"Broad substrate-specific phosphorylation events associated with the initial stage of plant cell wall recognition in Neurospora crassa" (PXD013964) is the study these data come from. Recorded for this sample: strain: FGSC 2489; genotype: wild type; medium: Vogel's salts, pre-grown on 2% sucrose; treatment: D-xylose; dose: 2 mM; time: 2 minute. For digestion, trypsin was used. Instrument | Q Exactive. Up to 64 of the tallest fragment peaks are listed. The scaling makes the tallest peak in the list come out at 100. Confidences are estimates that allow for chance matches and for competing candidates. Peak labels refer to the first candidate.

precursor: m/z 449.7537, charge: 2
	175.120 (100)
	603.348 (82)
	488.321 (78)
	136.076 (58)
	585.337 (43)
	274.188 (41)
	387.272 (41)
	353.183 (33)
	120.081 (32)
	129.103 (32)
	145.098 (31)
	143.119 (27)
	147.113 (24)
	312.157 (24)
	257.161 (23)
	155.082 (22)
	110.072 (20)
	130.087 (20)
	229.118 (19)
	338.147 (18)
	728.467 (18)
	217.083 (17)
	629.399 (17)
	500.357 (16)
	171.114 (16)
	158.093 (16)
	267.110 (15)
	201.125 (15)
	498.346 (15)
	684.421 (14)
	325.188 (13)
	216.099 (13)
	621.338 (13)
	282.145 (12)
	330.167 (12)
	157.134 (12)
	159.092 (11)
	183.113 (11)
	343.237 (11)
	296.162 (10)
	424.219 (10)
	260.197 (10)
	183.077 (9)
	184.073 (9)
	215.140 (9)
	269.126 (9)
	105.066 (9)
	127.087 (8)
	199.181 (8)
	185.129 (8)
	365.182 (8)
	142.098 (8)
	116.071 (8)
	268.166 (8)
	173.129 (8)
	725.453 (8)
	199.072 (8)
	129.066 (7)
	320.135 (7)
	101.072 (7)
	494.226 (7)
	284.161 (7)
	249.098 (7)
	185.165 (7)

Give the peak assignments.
{"Q immonium": 101.072, "a2": 155.082, "y1-NH3": 158.093, "y1": 175.120, "b2": 183.077, "y2-NH3": 257.161, "a3": 268.166, "y2": 274.188, "b3": 296.162, "int LDT-H2O": 312.157, "int LDT": 330.167, "y3": 387.272, "y4": 488.321, "b5-H2O": 494.226, "y5-H2O": 585.337, "y5": 603.348}

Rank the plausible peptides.
(-17.03)-QALDTLVR
Posterior probability: 99%

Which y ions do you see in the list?
y1, y2, y3, y4 and y5.

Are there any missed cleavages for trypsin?
Missed sites: 0.

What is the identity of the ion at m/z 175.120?
The peak at m/z 175.120 is assigned to y1, which represents the last residue (R), charge 1+.

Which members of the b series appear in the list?
b2 and b3.